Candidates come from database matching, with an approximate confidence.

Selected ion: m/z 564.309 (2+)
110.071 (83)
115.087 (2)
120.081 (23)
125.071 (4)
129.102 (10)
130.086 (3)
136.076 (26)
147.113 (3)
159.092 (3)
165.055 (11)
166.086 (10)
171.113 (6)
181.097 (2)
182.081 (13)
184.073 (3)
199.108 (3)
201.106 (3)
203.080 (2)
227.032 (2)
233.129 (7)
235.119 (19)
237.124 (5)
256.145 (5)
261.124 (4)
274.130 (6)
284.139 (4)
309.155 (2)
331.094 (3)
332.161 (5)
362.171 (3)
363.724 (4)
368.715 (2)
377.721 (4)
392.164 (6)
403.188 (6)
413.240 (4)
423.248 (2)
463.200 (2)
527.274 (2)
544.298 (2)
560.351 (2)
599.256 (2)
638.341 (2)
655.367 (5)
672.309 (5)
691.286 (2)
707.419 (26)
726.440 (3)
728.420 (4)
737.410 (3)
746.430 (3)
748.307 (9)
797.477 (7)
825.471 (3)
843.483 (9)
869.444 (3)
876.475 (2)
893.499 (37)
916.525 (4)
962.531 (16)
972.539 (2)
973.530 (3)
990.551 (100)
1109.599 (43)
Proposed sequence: HPWSRKVAF
Confidence: very strong
Next best: n/a
Modifications: none
Chemical formula: C54H78N16O11
Explained intensity: 59%
Backbone bonds with an ion: 5 of 8
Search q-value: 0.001
Protein: Period circadian protein homolog 1 (PER1, O15534)
Protein positions: 446-454
Organism: Homo sapiens
Stretches of unproven order: S4-V7
Peak labels: 110.071 = imm(H) | 120.081 = imm(F) | 159.092 = imm(W) | 166.086 = y1 | 171.113 = int VA | 235.119 = b2 | 237.124 = y2 | 256.145 = int PW-CO | 284.139 = int PW | 403.188 = b3-H2O | 527.274 = int PWSR | 655.367 = int PWSRK | 707.419 = y6 | 876.475 = y7-NH3 | 893.499 = y7 | 962.531 = b8 | 972.539 = y8-H2O | 973.530 = y8-NH3 | 990.551 = y8

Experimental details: The sample material stems from Homo sapiens. Recorded for this sample: material: lung tumor tissue; clinical group: non-small cell lung carcinoma; extract: MHC class I immunoprecipitation (W6/32), eluted peptides. A protease was not used on the sample before the peptides were measured. The data come from orbitrap.